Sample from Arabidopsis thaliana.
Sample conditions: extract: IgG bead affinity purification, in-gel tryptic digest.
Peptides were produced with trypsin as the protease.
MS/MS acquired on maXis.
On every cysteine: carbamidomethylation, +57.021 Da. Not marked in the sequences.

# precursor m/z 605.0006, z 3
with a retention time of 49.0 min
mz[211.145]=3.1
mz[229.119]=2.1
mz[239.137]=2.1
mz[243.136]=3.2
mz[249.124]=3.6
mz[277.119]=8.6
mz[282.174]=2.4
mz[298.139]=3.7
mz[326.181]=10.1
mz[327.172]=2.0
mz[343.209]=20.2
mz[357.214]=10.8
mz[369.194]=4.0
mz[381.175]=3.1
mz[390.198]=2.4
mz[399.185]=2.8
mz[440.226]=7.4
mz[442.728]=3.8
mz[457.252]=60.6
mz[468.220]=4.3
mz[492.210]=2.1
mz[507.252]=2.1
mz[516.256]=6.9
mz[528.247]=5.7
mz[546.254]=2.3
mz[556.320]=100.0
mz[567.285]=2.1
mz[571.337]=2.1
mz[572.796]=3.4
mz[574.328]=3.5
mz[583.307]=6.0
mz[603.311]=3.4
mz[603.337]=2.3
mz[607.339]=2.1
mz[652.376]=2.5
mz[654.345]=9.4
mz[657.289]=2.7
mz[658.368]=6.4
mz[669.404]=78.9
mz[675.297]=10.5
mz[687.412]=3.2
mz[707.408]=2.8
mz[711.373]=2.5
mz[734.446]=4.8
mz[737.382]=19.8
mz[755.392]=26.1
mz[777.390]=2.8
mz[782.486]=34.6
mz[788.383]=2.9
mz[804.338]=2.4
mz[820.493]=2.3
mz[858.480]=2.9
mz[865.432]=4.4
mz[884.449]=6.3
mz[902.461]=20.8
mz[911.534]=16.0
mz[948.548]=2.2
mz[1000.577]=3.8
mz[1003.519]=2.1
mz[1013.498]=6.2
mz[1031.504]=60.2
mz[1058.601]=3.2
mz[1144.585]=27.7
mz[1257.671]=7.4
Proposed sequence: KVEPEATFEILVNPAR (0.99)
PTMs: none; Chemical formula: C82H133N21O25; Monoisotopic mass: 1811.9781 Da; Share of listed intensity explained: 87%; Neutral mass: 1811.980 Da; Stretches of unproven order: K1-E3, P4-E5, P14-R16
Peak identities: 556.320 y5 | 669.404 y6 | 457.252 y4 | 1031.504 b9 | 782.486 y7 | 1144.585 b10 | 755.392 b7 | 902.461 b8 | 343.209 y3 | 737.382 b7-H2O | 911.534 y8 | 357.214 b3 | 675.297 PEATFE internal | 326.181 y3-NH3 | 654.345 b6 | 277.119 FE internal | 1257.671 b11 | 440.226 y4-NH3 | 516.256 b9^2 | 884.449 b8-H2O | 1013.498 b9-H2O | 583.307 b5 | 369.194 b7-H2O^2 | 442.728 b8-H2O^2 | 298.139 PEA internal | 249.124 TF internal | 572.796 b10^2 | 243.136 EI internal | 1058.601 y9 | 211.145 b2-NH3 | 399.185 PEAT internal | 652.376 y6-NH3 | 546.254 PEATF internal | 229.119 VE internal | 507.252 b9-H2O^2